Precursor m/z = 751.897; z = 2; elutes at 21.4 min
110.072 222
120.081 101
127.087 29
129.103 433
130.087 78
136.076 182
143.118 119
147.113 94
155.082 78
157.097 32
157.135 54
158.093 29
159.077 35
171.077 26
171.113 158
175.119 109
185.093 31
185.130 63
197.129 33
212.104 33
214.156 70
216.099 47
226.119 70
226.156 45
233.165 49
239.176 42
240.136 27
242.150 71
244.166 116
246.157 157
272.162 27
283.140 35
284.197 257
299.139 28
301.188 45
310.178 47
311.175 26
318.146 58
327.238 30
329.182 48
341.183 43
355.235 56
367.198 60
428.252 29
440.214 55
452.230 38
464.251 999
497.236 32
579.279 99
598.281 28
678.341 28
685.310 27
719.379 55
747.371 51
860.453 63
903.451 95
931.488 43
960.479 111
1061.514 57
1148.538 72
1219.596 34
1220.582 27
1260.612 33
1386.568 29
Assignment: GLIASTGPQVDPGYK
Est. probability: 99%
Formula: C67H107N17O22
Calculated monoisotopic mass: 1501.7777 Da
Organism: Nitrospira moscoviensis
Residues the ladder does not order: G1-L2, P8-Q9
Labelled peaks:
127.087,GP-CO internal
129.103,y1-H2O+
130.087,y1-NH3+
136.076,Y immonium
143.118,a2+
147.113,y1+
155.082,GP internal
157.135,IA-CO internal
159.077,AS internal
171.113,b2+
185.130,IA internal
226.119,PQ internal
272.162,IAS internal
283.140,GPQ internal
284.197,b3+
310.178,y2+
318.146,PGY internal
327.238,a4+
355.235,b4+
367.198,y3+
440.214,PQVD internal
452.230,y8++
464.251,y4+
579.279,y5+
678.341,y6+
903.451,y8+
960.479,y9+
1061.514,y10+
1219.596,y12+

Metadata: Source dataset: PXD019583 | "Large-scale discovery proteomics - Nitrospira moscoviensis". organism=Nitrospira moscoviensis. Recorded for this sample: strain: M-1; genome: NZ_CP011801.1; material: cells; medium: NOB mineral salts medium with nitrite; setting: membrane bioreactor, steady state; extract: membrane protein fraction (DDM solubilised). Proteins were subjected to digestion with trypsin. The instrument was Q Exactive.